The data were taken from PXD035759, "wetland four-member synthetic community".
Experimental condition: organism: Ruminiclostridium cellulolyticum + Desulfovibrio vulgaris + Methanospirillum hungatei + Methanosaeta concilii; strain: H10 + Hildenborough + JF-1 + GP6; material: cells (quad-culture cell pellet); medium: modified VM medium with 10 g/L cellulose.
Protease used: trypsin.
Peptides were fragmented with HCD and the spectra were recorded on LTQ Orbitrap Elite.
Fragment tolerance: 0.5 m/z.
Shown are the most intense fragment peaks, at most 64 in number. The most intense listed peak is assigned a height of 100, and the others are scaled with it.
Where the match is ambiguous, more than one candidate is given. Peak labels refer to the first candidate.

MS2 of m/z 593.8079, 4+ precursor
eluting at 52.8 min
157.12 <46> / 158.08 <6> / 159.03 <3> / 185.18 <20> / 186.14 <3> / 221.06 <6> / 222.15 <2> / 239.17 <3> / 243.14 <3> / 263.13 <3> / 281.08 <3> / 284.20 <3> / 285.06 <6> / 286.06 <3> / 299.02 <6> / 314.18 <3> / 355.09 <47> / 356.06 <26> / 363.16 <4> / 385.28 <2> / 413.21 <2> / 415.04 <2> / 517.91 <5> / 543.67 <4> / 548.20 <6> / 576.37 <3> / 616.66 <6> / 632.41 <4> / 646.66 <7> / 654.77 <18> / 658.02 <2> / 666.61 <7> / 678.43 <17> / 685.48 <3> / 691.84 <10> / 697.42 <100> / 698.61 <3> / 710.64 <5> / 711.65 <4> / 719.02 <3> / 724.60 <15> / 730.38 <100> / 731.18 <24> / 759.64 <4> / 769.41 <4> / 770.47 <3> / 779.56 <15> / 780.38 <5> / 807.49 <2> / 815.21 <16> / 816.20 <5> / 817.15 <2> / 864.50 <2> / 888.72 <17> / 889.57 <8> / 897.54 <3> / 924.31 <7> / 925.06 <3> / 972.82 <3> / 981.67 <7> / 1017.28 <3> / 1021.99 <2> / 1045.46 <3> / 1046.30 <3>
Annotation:
363.16: y3 +SEK
632.41: y6 +GVL
769.41: y7 +H
897.54: y8 +Q
779.56: y14(2+)
888.72: y16(2+) +FA
654.77: y18(3+) +NA
678.43: y19(3+) +A
697.42: y20(3+) +G
730.38: y21(3+) +V
185.18: b2 +AI
284.20: b3 +V
157.12: a2
815.21: y15(2+) or b9
Best hit: AIVGANAFAHESGIHQHGVLSEK (prob. 99%)
Calculated mass: 2371.2033 Da
Error: -0.3 ppm
Explained intensity: 55%
Bonds covered: 10 of 22
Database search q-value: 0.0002
Protein: 2-isopropylmalate synthase (leuA, B8I1T7)
Organism: Ruminiclostridium cellulolyticum
Measured neutral mass: 2371.202 Da